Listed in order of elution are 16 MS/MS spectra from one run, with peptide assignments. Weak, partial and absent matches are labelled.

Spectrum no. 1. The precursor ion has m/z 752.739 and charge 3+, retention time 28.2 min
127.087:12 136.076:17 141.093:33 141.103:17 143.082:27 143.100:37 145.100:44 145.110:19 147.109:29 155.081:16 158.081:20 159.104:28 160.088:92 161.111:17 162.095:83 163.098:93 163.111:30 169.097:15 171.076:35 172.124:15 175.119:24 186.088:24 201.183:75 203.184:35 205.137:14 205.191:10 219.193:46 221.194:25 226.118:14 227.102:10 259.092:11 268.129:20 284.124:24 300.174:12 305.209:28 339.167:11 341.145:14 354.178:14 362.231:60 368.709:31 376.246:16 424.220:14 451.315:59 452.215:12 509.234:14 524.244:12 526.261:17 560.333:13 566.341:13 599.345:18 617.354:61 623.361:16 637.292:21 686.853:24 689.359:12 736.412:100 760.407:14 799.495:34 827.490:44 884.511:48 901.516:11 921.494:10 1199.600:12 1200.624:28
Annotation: 226.118 int GPA, 268.129 int P(+15.99)GP, 284.124 int GP(+15.99)P(+15.99), 305.209 whole tag, 339.167 int P(+15.99)GPA, 341.145 int GP(+15.99)P(+15.99)G, 354.178 int PAGQ, 362.231 b1, 368.709 y4^2+, 424.220 y5-17^2+, 451.315 y1, 452.215 int P(+15.99)P(+15.99)GPA, 509.234 int P(+15.99)P(+15.99)GPAG, 524.244 int P(+15.99)GPAGQ, 560.333 b3, 566.341 y2, 599.345 b4-18, 617.354 b4, 623.361 y3, 686.853 y11^2+, 736.412 y4, 799.495 a6, 827.490 b6, 884.511 b7, 921.494 y6
Assignment: (+304.21)-GPTGPIGP(+15.99)P(+15.99)GPAGQP(+15.99)GDK(+304.21) [less likely]; alternatively (+304.21)-GPTGPIGPP(+15.99)GP(+15.99)AGQP(+15.99)GDK(+304.21) [less likely]
These differ only in where the modification sits.

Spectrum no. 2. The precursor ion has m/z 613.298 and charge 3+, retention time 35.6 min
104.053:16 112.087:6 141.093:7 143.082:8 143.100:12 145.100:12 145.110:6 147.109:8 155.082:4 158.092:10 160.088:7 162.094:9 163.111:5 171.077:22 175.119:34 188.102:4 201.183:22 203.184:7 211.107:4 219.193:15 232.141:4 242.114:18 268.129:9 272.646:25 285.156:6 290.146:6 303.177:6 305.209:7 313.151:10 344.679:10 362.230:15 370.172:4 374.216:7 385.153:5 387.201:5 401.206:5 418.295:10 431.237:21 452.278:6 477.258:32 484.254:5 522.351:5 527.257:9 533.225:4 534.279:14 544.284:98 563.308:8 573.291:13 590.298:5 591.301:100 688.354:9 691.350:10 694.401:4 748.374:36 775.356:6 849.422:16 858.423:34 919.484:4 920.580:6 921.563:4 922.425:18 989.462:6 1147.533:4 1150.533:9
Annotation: 104.053 immonium M, 112.087 immonium R-17, 143.082 int AA, 155.082 int GP, 158.092 y1-17, 171.077 int P(+15.99)G, 175.119 y1, 211.107 int PP(+15.99), 232.141 y2, 242.114 int P(+15.99)GA, 268.129 int GPP(+15.99), 272.646 y6^2+, 303.177 y3, 313.151 int P(+15.99)GAA, 362.230 b1, 370.172 int P(+15.99)GAAG, 374.216 y4, 431.237 y5, 477.258 b2, 527.257 y6-17, 534.279 b3, 544.284 y6, 563.308 a4, 573.291 b4-18, 591.301 b4, 688.354 b5, 691.350 y7, 748.374 y8, 849.422 y9, 858.423 b7, 989.462 b8, 1147.533 b10, 1150.533 y12
Assignment: (+304.21)-GDGGPP(+15.99)GMTGFP(+15.99)GAAGR [more likely than not]

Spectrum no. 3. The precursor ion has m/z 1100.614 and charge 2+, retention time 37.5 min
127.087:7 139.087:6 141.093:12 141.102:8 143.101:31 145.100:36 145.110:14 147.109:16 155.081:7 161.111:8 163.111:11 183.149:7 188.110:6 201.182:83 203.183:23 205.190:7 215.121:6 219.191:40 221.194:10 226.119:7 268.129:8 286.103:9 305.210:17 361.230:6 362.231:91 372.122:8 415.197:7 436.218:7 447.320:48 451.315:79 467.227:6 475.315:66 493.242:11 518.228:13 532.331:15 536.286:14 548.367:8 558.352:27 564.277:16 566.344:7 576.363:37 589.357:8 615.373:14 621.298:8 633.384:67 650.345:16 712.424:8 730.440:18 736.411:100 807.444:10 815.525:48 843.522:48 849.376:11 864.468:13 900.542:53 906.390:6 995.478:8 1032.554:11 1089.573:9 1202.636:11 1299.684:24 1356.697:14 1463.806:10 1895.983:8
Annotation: 127.087 int GP-28, 155.081 int GP, 226.119 int GPA, 305.210 whole tag, 362.231 b1, 447.320 a2, 451.315 y1, 475.315 b2, 548.367 a3, 558.352 b3-18, 576.363 b3, 615.373 b4-18, 633.384 b4, 650.345 y11^2+, 712.424 b5-18, 730.440 b5, 815.525 a6, 843.522 b6, 900.542 b7, 1202.636 y10, 1299.684 y11, 1356.697 y12
Assignment: (+304.21)-GLTGPIGPPGPAGAN(+0.98)GEK(+304.21) with an M+1 precursor [highly likely]
Calculated mass: 2198.2157 Da; Bonds covered: 9 of 17; From protein: Collagen alpha-1(II) chain (COL2A1, P02458); Residues: 786-803; Order not fixed by the main ion series: P9-E17

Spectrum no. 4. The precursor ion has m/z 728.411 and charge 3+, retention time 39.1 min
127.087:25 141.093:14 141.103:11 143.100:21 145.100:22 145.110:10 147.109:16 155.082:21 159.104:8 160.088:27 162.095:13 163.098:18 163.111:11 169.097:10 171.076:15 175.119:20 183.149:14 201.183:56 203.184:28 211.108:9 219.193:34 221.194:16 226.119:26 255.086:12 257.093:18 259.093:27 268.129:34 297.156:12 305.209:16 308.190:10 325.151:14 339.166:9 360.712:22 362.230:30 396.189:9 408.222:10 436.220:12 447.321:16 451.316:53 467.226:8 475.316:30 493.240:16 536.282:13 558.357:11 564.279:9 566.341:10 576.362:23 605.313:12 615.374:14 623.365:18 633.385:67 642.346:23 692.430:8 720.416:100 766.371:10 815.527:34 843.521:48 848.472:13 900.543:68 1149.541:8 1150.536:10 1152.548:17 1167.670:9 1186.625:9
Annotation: 127.087 int GP-28, 141.103 int PA-28, 155.082 int GP, 169.097 int PA, 171.076 int P(+15.99)G, 211.108 int PP(+15.99), 226.119 int GPA, 268.129 int GPP(+15.99), 297.156 int PAGA, 305.209 whole tag, 325.151 int GPP(+15.99)G, 339.166 int P(+15.99)GPA, 360.712 y4^2+, 362.230 b1, 396.189 int P(+15.99)GPAG, 436.220 int PP(+15.99)GPA, 447.321 a2, 451.316 y1, 467.226 int P(+15.99)GPAGA, 475.316 b2, 493.240 int PP(+15.99)GPAG, 558.357 b3-18, 566.341 y2, 576.362 b3, 615.374 b4-18, 623.365 y3, 633.385 b4, 642.346 y11^2+, 720.416 y4, 815.527 a6, 843.521 b6, 848.472 y6, 900.543 b7, 1167.670 b10, 1186.625 y10
Assignment: (+304.21)-GLTGPIGPP(+15.99)GPAGAPGDK(+304.21) [more likely than not]

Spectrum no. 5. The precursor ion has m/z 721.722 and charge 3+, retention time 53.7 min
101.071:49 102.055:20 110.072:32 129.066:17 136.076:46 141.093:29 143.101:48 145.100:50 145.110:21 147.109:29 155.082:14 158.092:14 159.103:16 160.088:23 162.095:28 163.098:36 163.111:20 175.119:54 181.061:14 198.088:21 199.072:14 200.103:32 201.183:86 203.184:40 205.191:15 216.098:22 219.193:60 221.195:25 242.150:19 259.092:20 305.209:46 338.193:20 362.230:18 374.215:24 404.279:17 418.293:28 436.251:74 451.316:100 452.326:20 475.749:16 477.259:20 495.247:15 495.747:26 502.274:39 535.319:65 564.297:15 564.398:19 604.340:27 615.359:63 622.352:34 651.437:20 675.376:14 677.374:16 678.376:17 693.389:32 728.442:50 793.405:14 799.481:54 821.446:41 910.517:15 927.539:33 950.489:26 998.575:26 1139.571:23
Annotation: 101.071 immonium Q, 102.055 immonium E, 158.092 y1-17, 175.119 y1, 374.215 y3, 436.251 b1, 502.274 y4, 535.319 b2, 604.340 b3-18, 615.359 y5, 622.352 b3, 675.376 b4-18, 693.389 b4, 728.442 y6, 799.481 y7, 821.446 b5, 910.517 y8-17, 927.539 y8, 950.489 b6, 998.575 y9
Assignment: (+304.21)-MVSAQESQAQAILQQAR [almost certain]
Calculated mass: 2162.1421 Da; Bonds covered: 14 of 16; From protein: Collagen alpha-1(V) chain (COL5A1, P20908); Residues: 538-554; Order not fixed by the main ion series: S7-Q8, Q15-A16

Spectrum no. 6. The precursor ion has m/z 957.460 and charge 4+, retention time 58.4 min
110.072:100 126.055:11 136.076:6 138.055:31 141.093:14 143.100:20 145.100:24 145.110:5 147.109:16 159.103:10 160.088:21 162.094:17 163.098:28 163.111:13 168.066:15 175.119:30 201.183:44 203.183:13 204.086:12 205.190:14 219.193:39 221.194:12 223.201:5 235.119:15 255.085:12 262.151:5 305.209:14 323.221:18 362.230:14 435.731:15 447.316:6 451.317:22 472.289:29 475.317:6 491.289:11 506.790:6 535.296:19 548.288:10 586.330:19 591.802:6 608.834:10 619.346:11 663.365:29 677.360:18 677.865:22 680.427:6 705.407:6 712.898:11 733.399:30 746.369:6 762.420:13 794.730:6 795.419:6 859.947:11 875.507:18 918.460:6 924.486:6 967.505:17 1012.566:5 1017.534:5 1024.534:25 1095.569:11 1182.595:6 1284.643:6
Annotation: 110.072 immonium H, 175.119 y1, 235.119 int PH, 262.151 y2, 305.209 whole tag, 362.230 b1, 435.731 y7^2+, 447.316 a2, 472.289 y4, 475.317 b2, 506.790 b7^2+, 535.296 b8^2+, 548.288 y10^2+, 586.330 y5, 591.802 y11^2+, 608.834 b9^2+, 677.360 b10^2+, 677.865 b10^2+ M+1, 705.407 b4, 733.399 y6, 762.420 b5, 795.419 b12^2+, 859.947 b13^2+, 875.507 b6, 924.486 b14-18^2+, 967.505 y8, 1012.566 b7, 1024.534 y9, 1095.569 y10, 1182.595 y11
Assignment: (+304.21)-GLTEGLHGFHVHEFGDNTAGC(+57.02)TSAGPHFNPLSR with an M+3 precursor [more likely than not]; alternatively (+304.21)-GLTEGLHGFHVHEFGDN(+0.98)TAGC(+57.02)TSAGPHFNPLSR with an M+2 precursor [less likely]
Deamidation and a 13C precursor both add about 1 Da.
From protein: Superoxide dismutase [Cu-Zn] (SOD1, P00441); Residues: 38-70

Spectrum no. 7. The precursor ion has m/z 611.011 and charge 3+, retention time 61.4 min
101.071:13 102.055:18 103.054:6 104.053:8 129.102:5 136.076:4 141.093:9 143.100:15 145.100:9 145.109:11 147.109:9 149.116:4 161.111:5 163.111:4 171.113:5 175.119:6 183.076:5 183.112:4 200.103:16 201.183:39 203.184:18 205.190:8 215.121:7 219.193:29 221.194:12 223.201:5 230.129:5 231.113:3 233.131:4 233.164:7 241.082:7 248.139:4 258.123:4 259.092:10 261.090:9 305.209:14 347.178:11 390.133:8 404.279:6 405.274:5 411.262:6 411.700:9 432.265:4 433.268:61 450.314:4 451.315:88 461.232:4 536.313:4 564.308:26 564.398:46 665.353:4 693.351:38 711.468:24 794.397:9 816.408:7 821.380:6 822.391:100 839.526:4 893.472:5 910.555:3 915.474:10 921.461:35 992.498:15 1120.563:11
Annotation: 101.071 immonium Q, 102.055 immonium E, 104.053 immonium M, 171.113 int VA, 200.103 int AQ, 241.082 int EQ(+0.98)-18, 259.092 int EQ(+0.98), 261.090 int ME, 305.209 whole tag, 390.133 int MEQ(+0.98), 405.274 a1, 433.268 b1, 451.315 y1, 536.313 a2, 564.308 b2, 564.398 y2, 665.353 a3, 693.351 b3, 711.468 y3, 794.397 a4, 822.391 b4, 839.526 y4, 910.555 y5, 921.461 b5, 992.498 b6, 1120.563 b7
Assignment: (+304.21)-QMEQ(+0.98)VAQFLK(+304.21) [almost certain]
Calculated mass: 1830.0171 Da; Bonds covered: 9 of 9; From protein: Transgelin (TAGLN, Q01995); Residues: 90-99; Order not fixed by the main ion series: none

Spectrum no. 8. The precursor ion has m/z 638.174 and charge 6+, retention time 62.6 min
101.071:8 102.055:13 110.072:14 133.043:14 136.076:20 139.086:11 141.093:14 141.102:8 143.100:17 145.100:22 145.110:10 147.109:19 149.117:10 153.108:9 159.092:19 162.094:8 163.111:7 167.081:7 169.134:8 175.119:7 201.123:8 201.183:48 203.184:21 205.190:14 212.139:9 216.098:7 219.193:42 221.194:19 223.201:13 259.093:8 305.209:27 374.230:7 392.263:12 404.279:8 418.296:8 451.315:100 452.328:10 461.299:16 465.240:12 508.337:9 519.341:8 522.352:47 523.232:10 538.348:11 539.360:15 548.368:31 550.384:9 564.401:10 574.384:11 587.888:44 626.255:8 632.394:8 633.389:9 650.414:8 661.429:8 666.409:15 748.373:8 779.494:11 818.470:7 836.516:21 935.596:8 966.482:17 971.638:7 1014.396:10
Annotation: 102.055 immonium E, 133.043 immonium C(cam), 305.209 whole tag, 392.263 y5^3+, 451.315 y1, 465.240 b1, 523.232 int PPC(+57.02)PA, 539.360 y4^2+, 548.368 y2, 587.888 y5^2+, 661.429 y6^2+
Assignment: (+304.21)-C(+57.02)C(+57.02)VEC(+57.02)PPC(+57.02)PAPPVAGPSVFLFPPK(+304.21)PK(+304.21) with an M+3 precursor [about even]

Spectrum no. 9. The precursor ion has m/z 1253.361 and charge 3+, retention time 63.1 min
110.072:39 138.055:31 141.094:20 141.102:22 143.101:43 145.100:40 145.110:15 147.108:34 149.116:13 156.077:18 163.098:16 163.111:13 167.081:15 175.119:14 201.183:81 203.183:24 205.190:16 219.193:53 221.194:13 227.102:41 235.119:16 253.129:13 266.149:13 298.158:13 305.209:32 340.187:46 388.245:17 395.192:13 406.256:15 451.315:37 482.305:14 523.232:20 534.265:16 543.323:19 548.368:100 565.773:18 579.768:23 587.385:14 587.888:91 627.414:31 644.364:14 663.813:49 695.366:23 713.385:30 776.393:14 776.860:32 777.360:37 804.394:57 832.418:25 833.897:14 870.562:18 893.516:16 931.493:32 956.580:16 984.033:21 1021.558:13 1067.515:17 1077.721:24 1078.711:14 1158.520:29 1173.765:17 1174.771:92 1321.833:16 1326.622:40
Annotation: 110.072 immonium H, 266.149 int PAP, 305.209 whole tag, 340.187 int PEL, 395.192 int PAPE, 406.256 b1, 451.315 y1, 523.232 int PPC(+57.02)PA, 548.368 y2, 579.768 b7^2+, 587.888 y5^2+, 627.414 int PPK(+304.21), 644.364 b3, 663.813 b9^2+, 776.860 b11^2+, 777.360 b11^2+ M+1, 804.394 b4, 1077.721 y4, 1158.520 b7, 1174.771 y5, 1321.833 y6, 1326.622 b9
Assignment: (+304.21)-THTC(+57.02)PPC(+57.02)PAPELLGGPSVFLFPPK(+304.21)PK(+304.21) with an M+1 precursor [highly likely]
Calculated mass: 3756.0663 Da; Bonds covered: 11 of 25; Order not fixed by the main ion series: H2-T3, P5-C7, P8-A9, P10-E11, L12-L20, P23-K24

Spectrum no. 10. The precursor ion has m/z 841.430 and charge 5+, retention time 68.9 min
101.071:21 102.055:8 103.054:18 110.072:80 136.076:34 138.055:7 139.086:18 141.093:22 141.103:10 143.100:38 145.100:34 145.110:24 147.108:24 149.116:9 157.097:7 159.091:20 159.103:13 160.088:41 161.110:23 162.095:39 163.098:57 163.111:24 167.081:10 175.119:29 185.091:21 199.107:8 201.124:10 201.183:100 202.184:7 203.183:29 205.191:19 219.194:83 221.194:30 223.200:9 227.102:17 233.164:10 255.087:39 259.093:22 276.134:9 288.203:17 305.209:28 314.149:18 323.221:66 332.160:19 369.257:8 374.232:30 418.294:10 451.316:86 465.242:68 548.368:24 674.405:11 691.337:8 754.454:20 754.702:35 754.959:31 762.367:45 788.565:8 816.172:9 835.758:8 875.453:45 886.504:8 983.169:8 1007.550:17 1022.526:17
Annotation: 101.071 immonium Q, 102.055 immonium E, 110.072 immonium H, 451.316 y1, 465.242 b1, 691.337 b3, 762.367 b4, 875.453 b5, 1022.526 b6
Assignment: (+304.21)-C(+57.02)PEALFQPC(+57.02)FLGM(+15.99)ESC(+57.02)GIHK(+304.21)TTFN(+0.98)SIVK(+304.21) with an M+2 precursor [less likely]; alternatively (+304.21)-C(+57.02)PEALFQPC(+57.02)FLGM(+15.99)ESC(+57.02)GIHK(+304.21)TTFNSIVK(+304.21) with an M+3 precursor [less likely]; alternatively (+304.21)-C(+57.02)PEALFQ(+0.98)PC(+57.02)FLGM(+15.99)ESC(+57.02)GIHK(+304.21)TTFNSIVK(+304.21) with an M+2 precursor [less likely]; alternatively (+304.21)-C(+57.02)PEALFQP(+15.99)C(+57.02)FLGMESC(+57.02)GIHK(+304.21)TTFNSIVK(+304.21) with an M+3 precursor [less likely]

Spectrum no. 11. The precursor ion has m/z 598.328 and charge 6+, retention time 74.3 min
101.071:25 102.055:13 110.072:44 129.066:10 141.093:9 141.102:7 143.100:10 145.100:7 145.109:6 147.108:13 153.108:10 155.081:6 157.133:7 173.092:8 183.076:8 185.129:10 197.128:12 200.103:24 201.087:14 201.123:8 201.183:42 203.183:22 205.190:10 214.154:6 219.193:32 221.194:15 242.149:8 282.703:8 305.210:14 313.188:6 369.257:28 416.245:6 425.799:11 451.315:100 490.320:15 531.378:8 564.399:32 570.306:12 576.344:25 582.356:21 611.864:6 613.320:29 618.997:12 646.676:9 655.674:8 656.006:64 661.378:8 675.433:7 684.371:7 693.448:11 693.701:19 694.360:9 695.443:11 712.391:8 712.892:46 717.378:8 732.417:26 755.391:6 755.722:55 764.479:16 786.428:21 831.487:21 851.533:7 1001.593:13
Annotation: 101.071 immonium Q, 102.055 immonium E, 110.072 immonium H, 282.703 y2^2+, 305.210 whole tag, 313.188 int LQA, 369.257 b1^2+, 425.799 b2^2+, 451.315 y1, 490.320 b3^2+, 564.399 y2, 570.306 b10^3+, 576.344 b5^2+, 611.864 b6^2+, 613.320 b11^3+, 675.433 y3-18, 693.448 y3, 712.892 b8^2+, 764.479 y4, 786.428 b9^2+
Assignment: (+304.21)-K(+304.21)LEGDASDFHEQ(+0.98)IADLQAQIAELK(+304.21) with an M+2 precursor [less likely]; alternatively (+304.21)-K(+304.21)LEGDASDFHEQIADLQAQIAELK(+304.21) with an M+3 precursor [less likely]; alternatively (+304.21)-K(+304.21)LEGDASDFHEQIADLQ(+0.98)AQIAELK(+304.21) with an M+2 precursor [less likely]; alternatively (+304.21)-K(+304.21)LEGDASDFHEQIADLQAQ(+0.98)IAELK(+304.21) with an M+2 precursor [less likely]
Deamidation and a 13C precursor both add about 1 Da.
From protein: Myosin-11 (MYH11, P35749); Residues: 1059-1082

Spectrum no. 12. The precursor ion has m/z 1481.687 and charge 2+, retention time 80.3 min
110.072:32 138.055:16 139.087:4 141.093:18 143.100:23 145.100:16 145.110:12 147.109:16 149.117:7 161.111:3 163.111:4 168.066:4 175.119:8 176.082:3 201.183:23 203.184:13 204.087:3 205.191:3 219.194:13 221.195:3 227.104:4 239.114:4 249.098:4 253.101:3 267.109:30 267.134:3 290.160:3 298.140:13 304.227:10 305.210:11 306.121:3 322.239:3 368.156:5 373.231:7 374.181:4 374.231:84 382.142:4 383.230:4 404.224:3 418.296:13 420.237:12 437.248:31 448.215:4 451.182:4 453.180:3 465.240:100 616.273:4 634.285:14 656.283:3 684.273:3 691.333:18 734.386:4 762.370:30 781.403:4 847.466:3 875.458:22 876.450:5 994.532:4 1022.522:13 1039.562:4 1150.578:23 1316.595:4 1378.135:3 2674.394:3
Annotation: 110.072 immonium H, 267.134 y2, 298.140 int PEA, 305.210 whole tag, 368.156 int HET, 437.248 a1, 465.240 b1, 616.273 y5-18, 634.285 y5, 691.333 b3, 762.370 b4, 847.466 a5, 875.458 b5, 994.532 a6, 1022.522 b6, 1150.578 b7
Assignment: (+304.21)-C(+57.02)PEALFQPSFLGMESC(+57.02)GIHETTF [highly likely]
Calculated mass: 2961.3654 Da; Bonds covered: 8 of 22; Order not fixed by the main ion series: P2-E3, P8-I18, H19-T21, T22-F23

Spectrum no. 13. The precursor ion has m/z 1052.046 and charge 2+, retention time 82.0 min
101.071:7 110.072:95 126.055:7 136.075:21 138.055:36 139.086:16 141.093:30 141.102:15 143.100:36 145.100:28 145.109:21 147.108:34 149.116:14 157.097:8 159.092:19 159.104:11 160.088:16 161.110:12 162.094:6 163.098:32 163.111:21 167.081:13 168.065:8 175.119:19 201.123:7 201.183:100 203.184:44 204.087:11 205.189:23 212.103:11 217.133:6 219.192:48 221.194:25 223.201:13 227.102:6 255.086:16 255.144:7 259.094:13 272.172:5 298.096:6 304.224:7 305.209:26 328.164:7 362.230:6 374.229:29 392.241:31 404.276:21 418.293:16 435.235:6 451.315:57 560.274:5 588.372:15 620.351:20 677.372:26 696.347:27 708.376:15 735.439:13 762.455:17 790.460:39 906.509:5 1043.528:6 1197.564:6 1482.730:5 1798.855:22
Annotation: 136.075 immonium Y, 175.119 y1, 255.144 y2-17, 272.172 y2, 305.209 whole tag, 392.241 b1, 435.235 y3, 696.347 y5, 708.376 b5, 906.509 b7, 1043.528 precursor-17^2+, 1197.564 y9, 1482.730 y12
Assignment: (+304.21)-SGTASVVC(+57.02)LLN(+0.98)NFYPR [highly likely]
Calculated mass: 2102.0773 Da; Bonds covered: 8 of 15; Order not fixed by the main ion series: G2-A4, C8-N11, N12-F13

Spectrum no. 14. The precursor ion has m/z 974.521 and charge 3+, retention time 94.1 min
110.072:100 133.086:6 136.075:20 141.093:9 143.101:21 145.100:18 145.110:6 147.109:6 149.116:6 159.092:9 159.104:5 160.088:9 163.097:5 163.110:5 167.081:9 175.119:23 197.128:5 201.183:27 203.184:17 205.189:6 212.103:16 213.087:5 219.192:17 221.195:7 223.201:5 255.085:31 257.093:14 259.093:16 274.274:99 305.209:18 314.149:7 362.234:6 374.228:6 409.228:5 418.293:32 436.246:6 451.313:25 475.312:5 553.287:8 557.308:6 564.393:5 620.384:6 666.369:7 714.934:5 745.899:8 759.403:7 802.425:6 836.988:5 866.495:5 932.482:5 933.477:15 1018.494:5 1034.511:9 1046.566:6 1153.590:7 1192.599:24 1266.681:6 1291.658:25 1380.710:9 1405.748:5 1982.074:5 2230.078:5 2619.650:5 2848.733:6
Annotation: 110.072 immonium H, 136.075 immonium Y, 175.119 y1, 305.209 whole tag, 418.293 b1, 553.287 y11^2+, 620.384 b3, 759.403 b11^2+, 802.425 y8, 933.477 y9, 1034.511 y10, 1153.590 b8, 1192.599 y12, 1266.681 b9, 1291.658 y13, 1380.710 b10
Assignment: (+304.21)-LTTPTYGDLNHLVSATMSGVTT(-18.01)SLR [less likely]; alternatively (+304.21)-LTTPTYGDLNHLVSATMSGVT(-18.01)TSLR [less likely]; alternatively (+304.21)-LTTPTYGDLNHLVSATMSGVTTS(-18.01)LR [less likely]; alternatively (+304.21)-LTTPTYGDLNHLVSATMS(-18.01)GVTTSLR [less likely]
These differ only in where the modification sits.
From protein: Tubulin beta-6 chain (TUBB6, Q9BUF5); Residues: 217-241

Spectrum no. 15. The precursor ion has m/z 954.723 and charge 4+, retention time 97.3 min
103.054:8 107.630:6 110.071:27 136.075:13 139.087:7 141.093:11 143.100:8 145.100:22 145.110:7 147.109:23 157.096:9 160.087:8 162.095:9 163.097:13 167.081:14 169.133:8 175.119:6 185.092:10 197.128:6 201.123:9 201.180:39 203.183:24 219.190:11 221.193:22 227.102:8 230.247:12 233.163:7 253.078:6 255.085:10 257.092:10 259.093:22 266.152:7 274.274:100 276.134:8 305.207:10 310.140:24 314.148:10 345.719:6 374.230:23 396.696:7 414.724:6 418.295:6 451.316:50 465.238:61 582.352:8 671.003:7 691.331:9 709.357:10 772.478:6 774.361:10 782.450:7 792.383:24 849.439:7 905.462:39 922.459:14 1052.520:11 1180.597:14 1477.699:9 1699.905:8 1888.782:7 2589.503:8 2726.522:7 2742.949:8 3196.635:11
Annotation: 110.071 immonium H, 136.075 immonium Y, 451.316 y1, 465.238 b1, 582.352 y2, 691.331 b3, 774.361 b4-18, 792.383 b4, 849.439 y12^2+, 905.462 b5, 1052.520 b6, 1180.597 b7
Assignment: (+304.21)-C(+57.02)PETLFQPSFIGM(+15.99)ESAGIHETTYNSIMK(+304.21) with an M+3 precursor [about even]; alternatively (+304.21)-C(+57.02)PETLFQP(+15.99)SFIGMESAGIHETTYNSIMK(+304.21) with an M+3 precursor [less likely]
These differ only in where the modification sits.

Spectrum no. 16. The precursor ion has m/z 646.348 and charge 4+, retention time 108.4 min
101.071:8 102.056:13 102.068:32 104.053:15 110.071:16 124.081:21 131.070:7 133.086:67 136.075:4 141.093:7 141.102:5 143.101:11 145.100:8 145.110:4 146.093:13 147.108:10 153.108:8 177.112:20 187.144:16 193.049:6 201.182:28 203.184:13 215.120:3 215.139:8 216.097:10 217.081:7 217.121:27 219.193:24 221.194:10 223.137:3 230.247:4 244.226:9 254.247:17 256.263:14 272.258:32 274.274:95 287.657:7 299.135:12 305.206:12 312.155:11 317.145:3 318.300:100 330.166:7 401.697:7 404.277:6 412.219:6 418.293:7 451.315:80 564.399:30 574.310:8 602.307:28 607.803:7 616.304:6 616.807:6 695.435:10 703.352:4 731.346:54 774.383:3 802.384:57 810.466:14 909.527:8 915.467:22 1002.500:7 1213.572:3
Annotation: 101.071 immonium Q, 102.056 immonium E, 104.053 immonium M, 299.135 int SQT-18, 312.155 int TID-18, 317.145 int SQT, 330.166 int TID, 451.315 y1, 564.399 y2, 574.310 a3, 602.307 b3, 695.435 y3, 703.352 a4, 731.346 b4, 774.383 a5, 802.384 b5, 810.466 y4, 909.527 y5, 915.467 b6, 1002.500 b7
Assignment: (+304.21)-D(-18.01)AEEAISQTIDTIVDMIK(+304.21) [about even]; alternatively (+304.21)-DAE(-18.01)EAISQTIDTIVDMIK(+304.21) [about even]
These differ only in where the modification sits.
From protein: Collagen alpha-1(VI) chain (COL6A1, P12109); Residues: 223-240

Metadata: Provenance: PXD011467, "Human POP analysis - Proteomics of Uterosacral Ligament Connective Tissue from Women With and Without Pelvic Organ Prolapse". The sample was sourced from Homo sapiens. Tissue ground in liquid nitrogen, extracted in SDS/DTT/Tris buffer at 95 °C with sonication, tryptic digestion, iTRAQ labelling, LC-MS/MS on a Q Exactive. Sample conditions: material: uterosacral ligament connective tissue. Enzymatic digestion was performed using trypsin. The mass spectrometer was Q Exactive.